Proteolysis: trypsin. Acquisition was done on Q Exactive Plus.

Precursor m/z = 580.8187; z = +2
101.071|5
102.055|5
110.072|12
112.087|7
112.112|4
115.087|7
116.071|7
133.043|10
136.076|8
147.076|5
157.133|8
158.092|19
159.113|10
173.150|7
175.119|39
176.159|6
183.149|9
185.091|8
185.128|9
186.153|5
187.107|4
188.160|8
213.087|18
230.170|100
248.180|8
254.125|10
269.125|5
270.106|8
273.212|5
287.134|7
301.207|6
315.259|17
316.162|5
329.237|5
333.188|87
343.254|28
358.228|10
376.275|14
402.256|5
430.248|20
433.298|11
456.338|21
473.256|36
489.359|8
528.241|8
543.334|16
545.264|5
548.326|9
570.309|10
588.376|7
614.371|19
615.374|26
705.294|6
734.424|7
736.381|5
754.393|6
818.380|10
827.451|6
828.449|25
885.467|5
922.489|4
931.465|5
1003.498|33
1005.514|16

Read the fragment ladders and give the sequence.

The precursor ion (m/z 580.8187, charge 2+) has a neutral mass of 1159.623 Da.

y-ion series, C-terminus onward, starting at 19.018 (water plus a proton):
y1 175.119: +156.101 = R
y3 333.188: +158.069 = maybe A + S, or G + T; order not shown
y5 545.264: +212.076 = maybe D + P; order not shown
y6 705.294: +160.030 = C(+57.02)
y7 818.380: +113.086 = L/I
Last y ion to MH+: 342.25 = L/I with the terminal +229.16

b series (read from the N-terminus; start 1.007, a proton):
b1 343.254: +342.247 = L/I with the terminal +229.16
b2 456.338: +113.084 = L/I
b(n) 828.449: +372.111 = a gap that this step does not resolve
b(n) 885.467: +57.018 = G
Last b ion to whole peptide (MH+, less water): 257.15 = maybe R + T; order not shown

b 885.467 plus y 175.119 differs from the neutral mass plus two protons by 101.05 = T

What the steps support is [+229.1629]-LLC[+57.0215][212.076]GTR; they leave the rest open. Mass does not tell L from I, so L stands for either.

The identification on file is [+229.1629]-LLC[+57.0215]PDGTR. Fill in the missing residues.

212.076 Da is PD, whose residues add up to 212.080.
The peptide's calculated mass is 1159.622 Da.

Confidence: confident, 99%
Fragment annotation:
175.119	y1
333.188	y3
545.264	y5
705.294	y6
818.380	y7
343.254	b1
456.338	b2
828.449	b5
885.467	b6
158.092	y1-NH3
316.162	y3-NH3
528.241	y5-NH3
315.259	a1
588.376	a3
270.106	int(PDG)
112.087	imm(R-NH3)
133.043	imm(C(cam))
230.170	cleaved tag